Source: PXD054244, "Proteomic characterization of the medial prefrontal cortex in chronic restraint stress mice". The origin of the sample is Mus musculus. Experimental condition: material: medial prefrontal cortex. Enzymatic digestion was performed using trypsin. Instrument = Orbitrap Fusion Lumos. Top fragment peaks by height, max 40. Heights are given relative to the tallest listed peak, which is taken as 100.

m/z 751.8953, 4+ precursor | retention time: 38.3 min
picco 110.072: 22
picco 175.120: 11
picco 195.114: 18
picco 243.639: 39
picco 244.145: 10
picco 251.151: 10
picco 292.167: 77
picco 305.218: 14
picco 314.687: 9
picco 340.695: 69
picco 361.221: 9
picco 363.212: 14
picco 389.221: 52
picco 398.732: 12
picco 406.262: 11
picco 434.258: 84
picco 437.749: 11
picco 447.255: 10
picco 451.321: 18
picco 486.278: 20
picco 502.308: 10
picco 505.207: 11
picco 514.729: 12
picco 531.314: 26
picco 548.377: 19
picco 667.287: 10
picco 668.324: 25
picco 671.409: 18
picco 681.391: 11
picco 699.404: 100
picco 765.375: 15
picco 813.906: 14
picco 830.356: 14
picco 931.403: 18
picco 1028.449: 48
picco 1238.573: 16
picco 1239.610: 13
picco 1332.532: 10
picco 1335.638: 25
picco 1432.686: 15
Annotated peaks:
ion	m/z
y1	175.120
y6	667.287
y7	830.356
y8	931.403
y9	1028.449
y9²⁺	514.729
y11	1238.573
y12	1335.638
y12²⁺	668.324
y13	1432.686
y14²⁺	765.375
y15²⁺	813.906
b1	434.258
b2	531.314
b4	699.404
y2-H2O	244.145
b4-H2O	681.391
a1	406.262
a4	671.409
int PP	195.114
int PPP	292.167
int PPPP	389.221
intact tag	305.218
Putative peptide: (tmtpro)-EPPAPPPPPPPPPPPPLPTYASC(cam)SSR
Conf.: near certain, 99%
Theoretical neutral mass: 3003.5489 Da
Mass error: +1.1 ppm
Matched intensity: 68%
Organism: Mus musculus
Neutral mass: 3003.552 Da
Stretches of unproven order: P3-A4, P16-L17, A21-S25